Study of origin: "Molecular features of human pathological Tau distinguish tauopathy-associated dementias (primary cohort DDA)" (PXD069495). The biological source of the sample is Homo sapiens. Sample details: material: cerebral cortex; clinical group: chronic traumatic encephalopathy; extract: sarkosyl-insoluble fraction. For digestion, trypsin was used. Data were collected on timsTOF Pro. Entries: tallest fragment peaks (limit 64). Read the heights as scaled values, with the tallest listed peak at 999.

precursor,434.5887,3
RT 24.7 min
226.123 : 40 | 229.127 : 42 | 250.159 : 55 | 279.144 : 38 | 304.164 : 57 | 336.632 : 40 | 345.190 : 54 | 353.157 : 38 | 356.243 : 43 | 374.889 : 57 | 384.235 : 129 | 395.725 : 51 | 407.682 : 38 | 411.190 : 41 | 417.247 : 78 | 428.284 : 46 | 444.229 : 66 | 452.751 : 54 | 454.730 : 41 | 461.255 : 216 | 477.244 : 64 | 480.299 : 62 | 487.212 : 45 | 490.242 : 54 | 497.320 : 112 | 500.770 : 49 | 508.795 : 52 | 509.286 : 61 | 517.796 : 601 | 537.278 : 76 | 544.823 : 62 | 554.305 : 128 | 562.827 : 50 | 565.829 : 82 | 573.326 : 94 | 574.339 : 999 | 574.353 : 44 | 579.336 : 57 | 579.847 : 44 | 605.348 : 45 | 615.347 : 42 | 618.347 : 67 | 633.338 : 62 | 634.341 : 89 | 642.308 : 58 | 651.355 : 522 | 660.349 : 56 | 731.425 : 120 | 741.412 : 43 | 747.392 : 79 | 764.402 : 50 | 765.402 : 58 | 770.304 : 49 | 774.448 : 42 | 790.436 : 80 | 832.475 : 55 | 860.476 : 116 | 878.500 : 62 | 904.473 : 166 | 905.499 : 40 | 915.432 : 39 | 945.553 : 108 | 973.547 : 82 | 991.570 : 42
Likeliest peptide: GPLINRPHLER (confidence 0.99)
Modifications: none
Elemental formula: C57H96N20O15
Calculated mass: 1300.7364 Da
Precursor mass error: +6.0 ppm
Backbone bonds with an ion: 7 of 10
Precursor neutral mass: 1300.744 Da
Order not shown by the fragments: G1-P2, N5-R6, E10-R11
Fragment annotation:
250.159 → b3-H2O
304.164 → y2
384.235 → internal-INR
395.725 → y6-NH3^2
417.247 → y3
461.255 → y7^2
477.244 → internal-PHLE
497.320 → internal-LINR
508.795 → y8-H2O^2
509.286 → y8-NH3^2
517.796 → y8^2
537.278 → y4-NH3
554.305 → y4
565.829 → y9-NH3^2
574.339 → y9^2
651.355 → y5
731.425 → b7-NH3
790.436 → y6-NH3
904.473 → y7-NH3